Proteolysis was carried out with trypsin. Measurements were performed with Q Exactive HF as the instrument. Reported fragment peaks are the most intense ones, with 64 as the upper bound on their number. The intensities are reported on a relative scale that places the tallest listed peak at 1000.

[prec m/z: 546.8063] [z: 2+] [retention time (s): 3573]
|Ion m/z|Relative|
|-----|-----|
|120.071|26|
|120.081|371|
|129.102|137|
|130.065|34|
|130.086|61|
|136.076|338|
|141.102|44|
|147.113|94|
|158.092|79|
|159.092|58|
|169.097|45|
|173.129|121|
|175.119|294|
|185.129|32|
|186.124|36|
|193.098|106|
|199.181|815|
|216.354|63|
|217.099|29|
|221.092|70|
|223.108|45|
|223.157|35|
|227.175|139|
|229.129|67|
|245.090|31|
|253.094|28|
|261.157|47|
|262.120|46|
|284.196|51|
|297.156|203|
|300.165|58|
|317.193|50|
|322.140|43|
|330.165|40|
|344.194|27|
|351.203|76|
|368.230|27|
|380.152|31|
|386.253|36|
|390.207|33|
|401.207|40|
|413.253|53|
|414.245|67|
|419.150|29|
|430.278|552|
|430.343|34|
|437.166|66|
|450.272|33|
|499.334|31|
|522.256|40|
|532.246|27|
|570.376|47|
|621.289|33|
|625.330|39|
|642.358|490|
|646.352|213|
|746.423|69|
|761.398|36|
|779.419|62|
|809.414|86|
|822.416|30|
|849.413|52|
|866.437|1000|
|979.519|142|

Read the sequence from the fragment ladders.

A precursor at m/z 546.8063 with charge 2+ means a neutral mass of 1091.598 Da.

y series, read from the C-terminus, beginning at water plus a proton (19.018):
y1 175.119: +156.101 = R
y3 317.193: +142.074 = perhaps A + A
y4 430.278: +113.085 = L/I
y6 646.352: +216.074 = a gap, perhaps D + T, or E + S
y7 809.414: +163.062 = Y
y8 866.437: +57.023 = G
y9 979.519: +113.082 = L/I
Step from the last y ion to MH+: 113.09 = L/I

Series: b; read from: N-terminus; start: a proton (1.007):
b2 227.175: +226.168 = perhaps L/I + L/I
b3 284.196: +57.021 = G

Sequence with mass gaps: LLGY(216.074 Da)L(142.074 Da)R. I and L are not distinguished.

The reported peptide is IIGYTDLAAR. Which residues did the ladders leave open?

216.074 Da is TD, whose residues add up to 216.075.
142.074 Da is AA, whose residues add up to 142.074.
The peptide's calculated mass is 1091.598 Da.

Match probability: 99%
Fragment matches: y8 866.437; a2 199.181; y4 430.278; imm Y 136.076; y1 175.119; y6 646.352; y9 979.519; b2 227.175; internal-GY-CO 193.098; y7 809.414; y1-NH3 158.092; internal-GY 221.092; y2-NH3 229.129; internal-GYTD 437.166; y3-NH3 300.165; y4-NH3 413.253; y8-NH3 849.413; b3 284.196; y3 317.193; internal-GYT 322.140; internal-TDL 330.165; internal-LA 185.129
Probably mixed in: RGTVIDHIPAQVGFK, charge 3, m/z 546.64; its peaks: y1 147.113; y3 351.203; b4 414.245; y4 450.272; b6 642.358; y7 746.423; b7 779.419